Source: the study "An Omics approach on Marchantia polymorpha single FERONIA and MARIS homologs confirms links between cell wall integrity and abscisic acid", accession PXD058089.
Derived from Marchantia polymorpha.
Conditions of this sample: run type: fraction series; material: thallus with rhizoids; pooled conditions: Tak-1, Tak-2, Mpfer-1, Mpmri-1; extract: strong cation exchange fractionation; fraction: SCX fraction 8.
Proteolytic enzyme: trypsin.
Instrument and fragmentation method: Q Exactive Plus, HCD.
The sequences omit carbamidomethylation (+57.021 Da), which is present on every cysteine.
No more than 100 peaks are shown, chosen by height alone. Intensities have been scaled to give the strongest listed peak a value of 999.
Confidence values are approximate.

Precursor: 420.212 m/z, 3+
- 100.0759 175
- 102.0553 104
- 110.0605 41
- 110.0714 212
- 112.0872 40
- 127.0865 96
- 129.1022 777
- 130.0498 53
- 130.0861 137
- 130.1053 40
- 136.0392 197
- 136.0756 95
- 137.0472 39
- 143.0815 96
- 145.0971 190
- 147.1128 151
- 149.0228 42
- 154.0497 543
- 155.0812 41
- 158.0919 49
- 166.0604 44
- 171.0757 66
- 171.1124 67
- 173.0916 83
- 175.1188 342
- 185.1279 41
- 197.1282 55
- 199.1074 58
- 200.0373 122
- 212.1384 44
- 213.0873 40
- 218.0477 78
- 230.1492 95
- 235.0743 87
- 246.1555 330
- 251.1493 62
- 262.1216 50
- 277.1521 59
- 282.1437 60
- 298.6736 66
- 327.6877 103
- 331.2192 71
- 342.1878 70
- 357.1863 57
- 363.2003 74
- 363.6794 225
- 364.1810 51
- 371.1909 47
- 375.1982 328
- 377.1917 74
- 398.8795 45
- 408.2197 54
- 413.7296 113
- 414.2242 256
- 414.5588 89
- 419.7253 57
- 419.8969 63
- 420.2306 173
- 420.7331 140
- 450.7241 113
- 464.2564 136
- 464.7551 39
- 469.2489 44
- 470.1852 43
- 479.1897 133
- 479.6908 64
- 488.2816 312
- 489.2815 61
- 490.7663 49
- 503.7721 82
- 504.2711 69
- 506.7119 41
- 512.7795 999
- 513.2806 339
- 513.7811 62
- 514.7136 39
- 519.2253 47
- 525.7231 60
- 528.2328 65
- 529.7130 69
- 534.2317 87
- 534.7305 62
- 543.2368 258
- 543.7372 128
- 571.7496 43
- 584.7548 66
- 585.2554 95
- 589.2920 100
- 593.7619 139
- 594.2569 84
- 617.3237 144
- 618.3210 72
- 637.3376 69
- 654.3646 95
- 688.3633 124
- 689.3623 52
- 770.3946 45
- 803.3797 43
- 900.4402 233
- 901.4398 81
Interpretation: SM(+15.99)PTTAPPERR [99%]
Mods: oxidation on M2
Share of listed intensity explained: 25%
Bonds covered: 6 of 10
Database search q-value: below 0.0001
Protein: Uncharacterized protein (AXG93_517s1380, A0A176VJN6)
Position in protein: 279-289
Species: Marchantia polymorpha
Residues the ladder does not order: S1-M2, T5-A6, P7-E9
Fragment matches: 175.1188 [y1 +R], 331.2192 [y2 +R], 654.3646 [y5 +PPE], 327.6877 [y5²⁺], 413.7296 [y7²⁺ +TA], 464.2564 [y8²⁺ +T], 512.7795 [y9²⁺ +P], 342.1878 [y9³⁺], 235.0743 [b2 +SM(+15.99)], 158.0919 [y1-NH3], 637.3376 [y5-NH3], 503.7721 [y9-H2O²⁺], 171.0757 [b2-CH4SO], 398.8795 [parent-CH4SO³⁺], 371.1909 [PTTA internal], 102.0553 [imm E], 112.0872 [imm R-NH3], 464.7551 [y8²⁺+i], 504.2711 [y9-H2O²⁺+i], 513.2806 [y9²⁺+i], 513.7811 [y9²⁺+2i]
Another precursor seems to contribute: KTKPDAELEAR, charge 3, m/z 419.90; its peaks: 230.1492 [b2], 246.1555 [y2], 375.1982 [y3], 488.2816 [y4], 617.3237 [y5], 688.3633 [y6], 900.4402 [y8]